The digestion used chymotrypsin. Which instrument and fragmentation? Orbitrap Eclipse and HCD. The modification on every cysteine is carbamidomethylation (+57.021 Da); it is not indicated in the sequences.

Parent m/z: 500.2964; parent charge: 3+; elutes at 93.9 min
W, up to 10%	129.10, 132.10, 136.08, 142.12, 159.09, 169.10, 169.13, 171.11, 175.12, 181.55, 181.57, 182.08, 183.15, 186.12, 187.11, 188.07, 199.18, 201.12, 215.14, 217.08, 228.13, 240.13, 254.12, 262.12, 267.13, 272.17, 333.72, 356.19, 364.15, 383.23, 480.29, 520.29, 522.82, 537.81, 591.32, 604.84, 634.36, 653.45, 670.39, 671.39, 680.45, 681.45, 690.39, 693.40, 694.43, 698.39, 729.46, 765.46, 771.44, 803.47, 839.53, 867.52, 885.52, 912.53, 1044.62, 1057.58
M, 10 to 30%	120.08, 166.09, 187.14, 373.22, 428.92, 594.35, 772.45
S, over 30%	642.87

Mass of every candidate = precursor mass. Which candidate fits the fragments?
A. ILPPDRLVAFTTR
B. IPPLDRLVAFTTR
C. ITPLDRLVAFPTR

ITPLDRLVAFPTR, candidate C. b and y ions matched: 2 for A, 2 for B and 13 for C.

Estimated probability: 0.99
Fragment matches: 175.12 [y1], 373.22 [y3], 187.11 [y3^2], 520.29 [y4], 591.32 [y5], 690.39 [y6], 803.47 [y7], 480.29 [y8^2], 537.81 [y9^2], 594.35 [y10^2], 642.87 [y11^2], 428.92 [y11^3], 693.40 [y12^2], 215.14 [b2], 356.19 [y3-NH3], 1057.58 [y9-NH3], 634.36 [y11-NH3^2], 187.14 [a2], 171.11 [int. VA], 694.43 [int. PLDRLV], 120.08 [immonium F]